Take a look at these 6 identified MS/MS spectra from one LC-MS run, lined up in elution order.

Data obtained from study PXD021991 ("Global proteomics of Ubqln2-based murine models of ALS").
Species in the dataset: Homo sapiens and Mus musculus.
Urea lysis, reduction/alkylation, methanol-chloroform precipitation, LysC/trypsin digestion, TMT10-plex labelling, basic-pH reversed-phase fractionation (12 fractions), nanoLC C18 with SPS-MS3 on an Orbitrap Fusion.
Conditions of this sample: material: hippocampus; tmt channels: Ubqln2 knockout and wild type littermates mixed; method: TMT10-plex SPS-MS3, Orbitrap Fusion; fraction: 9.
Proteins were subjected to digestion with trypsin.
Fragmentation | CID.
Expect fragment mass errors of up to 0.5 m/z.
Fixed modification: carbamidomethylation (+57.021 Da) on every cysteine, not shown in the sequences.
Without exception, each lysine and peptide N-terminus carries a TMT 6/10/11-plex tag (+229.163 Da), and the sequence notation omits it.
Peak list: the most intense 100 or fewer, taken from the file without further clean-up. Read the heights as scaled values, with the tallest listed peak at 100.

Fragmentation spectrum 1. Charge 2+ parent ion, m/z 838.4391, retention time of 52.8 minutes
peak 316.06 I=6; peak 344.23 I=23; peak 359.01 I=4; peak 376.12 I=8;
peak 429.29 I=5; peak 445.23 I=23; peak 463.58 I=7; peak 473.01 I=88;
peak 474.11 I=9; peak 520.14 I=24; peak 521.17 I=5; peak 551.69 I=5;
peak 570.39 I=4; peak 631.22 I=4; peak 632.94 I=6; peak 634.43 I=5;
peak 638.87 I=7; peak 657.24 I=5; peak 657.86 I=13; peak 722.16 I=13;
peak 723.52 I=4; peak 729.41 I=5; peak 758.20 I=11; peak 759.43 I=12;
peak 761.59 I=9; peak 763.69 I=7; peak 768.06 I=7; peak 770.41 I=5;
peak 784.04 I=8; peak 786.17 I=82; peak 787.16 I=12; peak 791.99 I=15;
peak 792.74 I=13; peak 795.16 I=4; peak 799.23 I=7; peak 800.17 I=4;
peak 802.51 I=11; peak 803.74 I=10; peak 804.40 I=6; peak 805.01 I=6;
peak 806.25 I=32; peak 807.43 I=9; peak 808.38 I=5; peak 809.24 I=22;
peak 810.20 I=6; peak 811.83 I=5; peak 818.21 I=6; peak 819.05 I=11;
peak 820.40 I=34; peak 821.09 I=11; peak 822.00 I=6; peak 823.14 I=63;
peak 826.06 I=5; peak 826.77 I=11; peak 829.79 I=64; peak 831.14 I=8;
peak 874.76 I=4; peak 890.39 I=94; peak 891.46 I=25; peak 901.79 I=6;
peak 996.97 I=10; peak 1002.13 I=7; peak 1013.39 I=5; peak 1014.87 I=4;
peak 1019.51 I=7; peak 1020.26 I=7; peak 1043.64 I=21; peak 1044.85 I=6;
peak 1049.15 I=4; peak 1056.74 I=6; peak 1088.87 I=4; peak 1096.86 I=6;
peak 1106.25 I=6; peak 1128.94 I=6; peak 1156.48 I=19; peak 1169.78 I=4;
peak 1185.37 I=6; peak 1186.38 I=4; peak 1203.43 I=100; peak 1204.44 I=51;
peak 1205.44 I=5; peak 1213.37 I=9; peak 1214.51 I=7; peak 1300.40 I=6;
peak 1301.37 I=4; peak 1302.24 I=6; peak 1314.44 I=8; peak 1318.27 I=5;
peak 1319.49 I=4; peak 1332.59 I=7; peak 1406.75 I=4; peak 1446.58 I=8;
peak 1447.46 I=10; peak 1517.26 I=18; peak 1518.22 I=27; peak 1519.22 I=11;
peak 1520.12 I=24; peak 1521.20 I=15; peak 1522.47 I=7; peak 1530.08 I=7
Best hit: NEPSEPCIGSK - 0.99
Elemental formula: C65[13C]8H120N16[15N]2O24S
Fragment assignments: a1 316.06, b1 344.23, y1 376.12, a2 or y2-H2O 445.23, b2 473.01, b2+i 474.11, y3 520.14, y3+i 521.17, b4 657.24, y10-H2O^2 657.86, b5 786.17, b5+i 787.16, precursor-H2O^2 829.79, y6 890.39, y6+i 891.46, y7 1019.51, b8 1156.48, y9 1203.43, y9+i 1204.44, b9 1213.37, b9+i 1214.51, b10 1300.40, b10+i 1301.37, y10-H2O 1314.44, y10 1332.59

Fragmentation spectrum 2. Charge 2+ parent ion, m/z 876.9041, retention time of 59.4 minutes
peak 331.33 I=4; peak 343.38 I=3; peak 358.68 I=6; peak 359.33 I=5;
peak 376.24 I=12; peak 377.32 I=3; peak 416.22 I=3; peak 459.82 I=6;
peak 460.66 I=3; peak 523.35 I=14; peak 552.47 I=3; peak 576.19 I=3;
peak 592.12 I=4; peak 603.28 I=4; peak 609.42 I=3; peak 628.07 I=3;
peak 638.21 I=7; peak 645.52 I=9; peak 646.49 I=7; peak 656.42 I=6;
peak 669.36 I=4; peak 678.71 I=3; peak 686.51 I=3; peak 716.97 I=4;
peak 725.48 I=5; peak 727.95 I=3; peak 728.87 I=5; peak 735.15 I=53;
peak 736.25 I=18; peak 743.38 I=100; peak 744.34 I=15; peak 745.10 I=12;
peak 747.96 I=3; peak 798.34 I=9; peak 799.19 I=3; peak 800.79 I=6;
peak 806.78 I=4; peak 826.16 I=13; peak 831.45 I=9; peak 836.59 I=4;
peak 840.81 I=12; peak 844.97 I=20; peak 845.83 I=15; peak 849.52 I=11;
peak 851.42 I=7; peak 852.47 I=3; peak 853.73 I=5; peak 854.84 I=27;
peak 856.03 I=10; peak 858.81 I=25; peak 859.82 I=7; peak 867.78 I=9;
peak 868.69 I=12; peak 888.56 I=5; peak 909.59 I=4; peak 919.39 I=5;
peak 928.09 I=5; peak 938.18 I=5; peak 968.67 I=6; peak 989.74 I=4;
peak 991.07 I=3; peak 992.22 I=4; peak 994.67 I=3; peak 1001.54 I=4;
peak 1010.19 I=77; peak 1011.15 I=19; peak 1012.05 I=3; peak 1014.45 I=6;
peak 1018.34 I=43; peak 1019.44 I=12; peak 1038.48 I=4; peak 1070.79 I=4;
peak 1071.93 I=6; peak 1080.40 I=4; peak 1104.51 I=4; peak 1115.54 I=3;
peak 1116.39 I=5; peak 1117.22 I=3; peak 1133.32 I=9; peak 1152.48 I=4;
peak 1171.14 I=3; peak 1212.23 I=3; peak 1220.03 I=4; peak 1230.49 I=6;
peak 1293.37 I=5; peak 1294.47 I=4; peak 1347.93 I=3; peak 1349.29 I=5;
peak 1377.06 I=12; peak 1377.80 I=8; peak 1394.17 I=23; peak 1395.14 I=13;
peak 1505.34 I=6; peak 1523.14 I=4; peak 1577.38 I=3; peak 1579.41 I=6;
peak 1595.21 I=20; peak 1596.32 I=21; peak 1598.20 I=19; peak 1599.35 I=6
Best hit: ETCDCDGYFK - 0.99
Elemental formula: C69[13C]8H115N15[15N]2O25S2
Fragment assignments: y1 376.24, y1+i 377.32, y2 523.35, a3 592.12, b4 735.15, b4+i 736.25, y4 743.38, y4+i 744.34, precursor-H2O^2 867.78, precursor-NH3^2 868.69, b6-H2O 992.22, b6 1010.19, b6+i 1011.15, y6 1018.34, y6+i 1019.44, y7-NH3 1116.39, y7-NH3+i 1117.22, y7 1133.32, b8-H2O 1212.23, b8 1230.49, y8 1293.37, y8+i 1294.47, y9 1394.17, y9+i 1395.14

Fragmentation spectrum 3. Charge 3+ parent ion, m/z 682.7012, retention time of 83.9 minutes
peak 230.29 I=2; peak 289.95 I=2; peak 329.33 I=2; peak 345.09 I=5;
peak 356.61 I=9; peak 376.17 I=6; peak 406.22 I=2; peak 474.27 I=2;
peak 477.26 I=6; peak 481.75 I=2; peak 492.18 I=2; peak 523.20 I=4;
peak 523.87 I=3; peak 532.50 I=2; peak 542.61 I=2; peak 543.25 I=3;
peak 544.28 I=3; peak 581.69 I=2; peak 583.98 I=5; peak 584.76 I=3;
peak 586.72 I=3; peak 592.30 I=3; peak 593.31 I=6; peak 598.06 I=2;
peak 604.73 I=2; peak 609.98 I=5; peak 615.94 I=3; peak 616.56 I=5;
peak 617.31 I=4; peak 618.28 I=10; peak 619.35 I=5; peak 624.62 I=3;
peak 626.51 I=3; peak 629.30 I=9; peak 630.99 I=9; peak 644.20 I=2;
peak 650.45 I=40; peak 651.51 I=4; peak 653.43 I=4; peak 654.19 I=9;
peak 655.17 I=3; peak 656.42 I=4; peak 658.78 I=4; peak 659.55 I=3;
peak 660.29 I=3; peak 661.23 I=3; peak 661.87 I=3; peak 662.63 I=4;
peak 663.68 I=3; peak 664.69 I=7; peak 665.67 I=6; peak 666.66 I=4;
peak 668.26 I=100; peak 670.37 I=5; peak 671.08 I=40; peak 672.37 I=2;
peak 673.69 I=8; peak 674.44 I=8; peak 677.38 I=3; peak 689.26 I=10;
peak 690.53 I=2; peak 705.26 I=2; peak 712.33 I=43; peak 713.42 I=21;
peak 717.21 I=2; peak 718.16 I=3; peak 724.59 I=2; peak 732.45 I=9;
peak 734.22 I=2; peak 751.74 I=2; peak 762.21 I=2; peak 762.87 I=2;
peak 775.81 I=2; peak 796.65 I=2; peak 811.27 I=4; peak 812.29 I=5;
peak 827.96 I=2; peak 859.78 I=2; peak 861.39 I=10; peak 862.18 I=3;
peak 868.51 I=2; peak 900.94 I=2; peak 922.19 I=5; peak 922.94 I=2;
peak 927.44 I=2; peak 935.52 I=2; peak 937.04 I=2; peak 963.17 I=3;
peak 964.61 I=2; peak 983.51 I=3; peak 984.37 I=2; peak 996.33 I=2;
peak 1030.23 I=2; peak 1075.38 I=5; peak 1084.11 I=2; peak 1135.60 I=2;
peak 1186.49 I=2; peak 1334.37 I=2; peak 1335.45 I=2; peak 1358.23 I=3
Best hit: LSQM[Oxidation]GVTTDGVPAQQLR - 0.99
Elemental formula: C83[13C]4H149N24[15N]O29S
Fragment assignments: y6^2 356.61, y4 544.28, y11^2 593.31, b10^2 618.28, b11^2 668.26, y13^2 671.08, b4 705.26, y6 712.33, y6+i 713.42, b6 861.39, y8 868.51, y9 983.51

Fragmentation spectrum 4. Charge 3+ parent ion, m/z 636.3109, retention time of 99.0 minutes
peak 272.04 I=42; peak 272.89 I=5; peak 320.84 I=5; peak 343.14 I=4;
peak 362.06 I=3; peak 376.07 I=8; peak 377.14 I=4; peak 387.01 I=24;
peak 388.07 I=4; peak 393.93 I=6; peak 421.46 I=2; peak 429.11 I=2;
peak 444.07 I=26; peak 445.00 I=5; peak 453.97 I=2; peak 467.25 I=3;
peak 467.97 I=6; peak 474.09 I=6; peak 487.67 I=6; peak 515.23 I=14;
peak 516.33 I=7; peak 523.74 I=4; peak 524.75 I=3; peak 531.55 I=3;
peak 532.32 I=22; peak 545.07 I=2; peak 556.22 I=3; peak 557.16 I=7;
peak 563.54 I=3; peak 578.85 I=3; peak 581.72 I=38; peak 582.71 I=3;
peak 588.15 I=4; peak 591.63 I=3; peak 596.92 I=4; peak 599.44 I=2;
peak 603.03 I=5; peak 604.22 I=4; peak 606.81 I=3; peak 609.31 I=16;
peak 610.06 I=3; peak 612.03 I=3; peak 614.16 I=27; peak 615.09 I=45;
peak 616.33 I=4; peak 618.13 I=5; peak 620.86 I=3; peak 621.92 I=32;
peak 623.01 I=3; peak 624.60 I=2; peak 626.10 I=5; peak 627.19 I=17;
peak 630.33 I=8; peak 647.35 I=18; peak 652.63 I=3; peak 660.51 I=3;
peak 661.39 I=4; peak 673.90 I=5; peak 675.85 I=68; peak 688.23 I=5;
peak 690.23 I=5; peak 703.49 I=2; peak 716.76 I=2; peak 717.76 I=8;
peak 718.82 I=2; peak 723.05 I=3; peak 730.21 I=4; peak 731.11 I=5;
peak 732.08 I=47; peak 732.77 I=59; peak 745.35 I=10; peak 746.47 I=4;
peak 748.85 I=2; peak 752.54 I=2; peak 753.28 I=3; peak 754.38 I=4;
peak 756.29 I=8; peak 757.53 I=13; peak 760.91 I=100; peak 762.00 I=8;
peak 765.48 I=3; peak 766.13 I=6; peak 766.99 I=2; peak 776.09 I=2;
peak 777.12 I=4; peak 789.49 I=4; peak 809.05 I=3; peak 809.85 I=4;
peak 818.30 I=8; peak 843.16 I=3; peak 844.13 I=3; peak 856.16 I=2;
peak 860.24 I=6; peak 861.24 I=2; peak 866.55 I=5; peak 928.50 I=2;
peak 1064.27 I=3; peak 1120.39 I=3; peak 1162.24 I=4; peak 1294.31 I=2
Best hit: NEMATSEAVMGLGDPR - 0.90
Elemental formula: C75[13C]4H132N21[15N]O28S2
Fragment assignments: y2 272.04, y3 387.01, y3+i 388.07, y4 444.07, y4+i 445.00, b8^2 532.32, y5 557.16, b9^2 581.72, y6 614.16, b10^2 647.35, b11^2 675.85, y14^2 717.76, b12^2 732.77, y7 745.35, y7+i 746.47, b13^2 760.91

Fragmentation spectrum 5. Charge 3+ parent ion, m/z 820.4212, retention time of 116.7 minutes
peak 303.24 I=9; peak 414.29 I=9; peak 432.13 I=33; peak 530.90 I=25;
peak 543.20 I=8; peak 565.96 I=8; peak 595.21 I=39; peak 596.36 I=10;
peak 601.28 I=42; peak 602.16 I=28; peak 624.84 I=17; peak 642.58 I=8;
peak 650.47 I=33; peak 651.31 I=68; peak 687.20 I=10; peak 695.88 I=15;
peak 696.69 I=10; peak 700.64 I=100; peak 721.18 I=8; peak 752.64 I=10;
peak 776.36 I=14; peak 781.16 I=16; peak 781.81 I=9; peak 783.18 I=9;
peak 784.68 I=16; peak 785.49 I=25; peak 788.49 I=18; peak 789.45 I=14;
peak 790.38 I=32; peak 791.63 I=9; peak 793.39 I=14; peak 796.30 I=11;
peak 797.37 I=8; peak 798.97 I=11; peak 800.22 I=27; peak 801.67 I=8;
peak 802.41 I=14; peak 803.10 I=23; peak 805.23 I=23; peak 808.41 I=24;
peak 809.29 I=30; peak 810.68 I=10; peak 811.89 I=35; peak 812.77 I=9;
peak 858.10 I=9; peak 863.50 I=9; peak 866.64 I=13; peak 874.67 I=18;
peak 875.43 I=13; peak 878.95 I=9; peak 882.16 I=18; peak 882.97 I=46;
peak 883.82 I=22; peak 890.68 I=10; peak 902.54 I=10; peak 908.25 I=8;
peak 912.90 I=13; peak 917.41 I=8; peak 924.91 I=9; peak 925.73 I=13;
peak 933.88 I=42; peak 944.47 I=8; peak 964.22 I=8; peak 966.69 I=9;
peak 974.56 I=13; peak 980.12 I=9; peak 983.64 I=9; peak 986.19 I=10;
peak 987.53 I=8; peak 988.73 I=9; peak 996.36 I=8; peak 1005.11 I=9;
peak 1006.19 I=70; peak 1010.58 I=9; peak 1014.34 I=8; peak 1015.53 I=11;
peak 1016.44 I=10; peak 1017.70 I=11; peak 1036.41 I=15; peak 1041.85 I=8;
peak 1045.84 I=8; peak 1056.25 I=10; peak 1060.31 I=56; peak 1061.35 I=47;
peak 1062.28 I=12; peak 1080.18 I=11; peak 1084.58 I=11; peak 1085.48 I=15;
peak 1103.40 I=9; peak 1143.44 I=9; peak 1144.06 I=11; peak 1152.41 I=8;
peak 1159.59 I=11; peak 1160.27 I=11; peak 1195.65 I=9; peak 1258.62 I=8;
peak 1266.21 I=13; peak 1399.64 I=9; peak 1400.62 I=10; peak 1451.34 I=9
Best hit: SISSSNPDLAVVPGSVDDEVSR - 0.90
Elemental formula: C100[13C]4H172N27[15N]O40
Fragment assignments: y10^2 530.90, b9^2 565.96, b10^2 601.28, b11^2 651.31, b12^2 700.64, b6-NH3 788.49, b6 805.23, b15-H2O^2 811.89, b7 902.54, y20^2 1015.53, b8 1017.70, y10 1060.31, y10+i 1061.35, y11 1159.59, y12 1258.62, b12 1399.64

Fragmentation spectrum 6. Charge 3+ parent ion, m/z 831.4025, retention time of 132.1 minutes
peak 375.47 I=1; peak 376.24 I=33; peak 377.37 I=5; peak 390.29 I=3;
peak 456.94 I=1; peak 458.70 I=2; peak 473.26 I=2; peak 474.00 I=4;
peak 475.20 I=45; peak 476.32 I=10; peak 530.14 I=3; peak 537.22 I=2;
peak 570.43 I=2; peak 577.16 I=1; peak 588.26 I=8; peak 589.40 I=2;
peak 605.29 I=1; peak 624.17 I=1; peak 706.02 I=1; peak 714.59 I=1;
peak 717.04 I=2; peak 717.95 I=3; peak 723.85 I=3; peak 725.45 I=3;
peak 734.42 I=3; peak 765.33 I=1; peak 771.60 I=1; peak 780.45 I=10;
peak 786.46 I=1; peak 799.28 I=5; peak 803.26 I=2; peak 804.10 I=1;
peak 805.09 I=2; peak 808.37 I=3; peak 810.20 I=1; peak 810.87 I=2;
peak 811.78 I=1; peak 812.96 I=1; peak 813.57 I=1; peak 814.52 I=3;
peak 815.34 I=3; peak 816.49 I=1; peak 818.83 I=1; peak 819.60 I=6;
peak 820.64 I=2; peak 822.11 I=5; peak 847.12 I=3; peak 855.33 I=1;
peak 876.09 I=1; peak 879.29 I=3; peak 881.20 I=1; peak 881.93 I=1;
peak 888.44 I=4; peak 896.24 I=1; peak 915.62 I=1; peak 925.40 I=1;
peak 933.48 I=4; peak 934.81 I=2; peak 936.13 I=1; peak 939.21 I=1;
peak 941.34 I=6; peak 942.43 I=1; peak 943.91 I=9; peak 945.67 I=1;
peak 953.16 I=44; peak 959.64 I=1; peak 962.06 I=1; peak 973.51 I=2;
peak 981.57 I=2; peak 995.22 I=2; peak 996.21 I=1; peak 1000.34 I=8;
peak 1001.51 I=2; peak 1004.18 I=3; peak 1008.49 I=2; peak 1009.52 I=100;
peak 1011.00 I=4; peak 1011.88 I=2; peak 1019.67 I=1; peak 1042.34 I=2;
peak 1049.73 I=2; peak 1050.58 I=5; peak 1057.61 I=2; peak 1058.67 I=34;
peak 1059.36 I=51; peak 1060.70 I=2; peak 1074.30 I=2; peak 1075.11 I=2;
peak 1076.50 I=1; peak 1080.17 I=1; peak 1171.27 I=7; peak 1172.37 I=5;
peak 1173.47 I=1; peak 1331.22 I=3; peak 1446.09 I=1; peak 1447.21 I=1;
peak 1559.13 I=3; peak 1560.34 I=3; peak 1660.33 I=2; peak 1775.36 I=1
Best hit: CFSTTDTECDLTDEIVK - 0.99
Elemental formula: C99[13C]8H172N22[15N]2O39S2
Fragment assignments: y1 376.24, y1+i 377.37, b1 390.29, y2 475.20, y2+i 476.32, y3 588.26, y3+i 589.40, b10^2 723.85, b11^2 780.45, b5-H2O 808.37, y5-H2O 814.52, b13-H2O^2 879.29, b13^2 888.44, y6 933.48, y14^2 934.81, b6 941.34, b6+i 942.43, b14-H2O^2 943.91, b14^2 953.16, b15-H2O^2 1000.34, b15^2 1009.52, b7 1042.34, b16^2 1059.36, b8 1171.27, b8+i 1172.37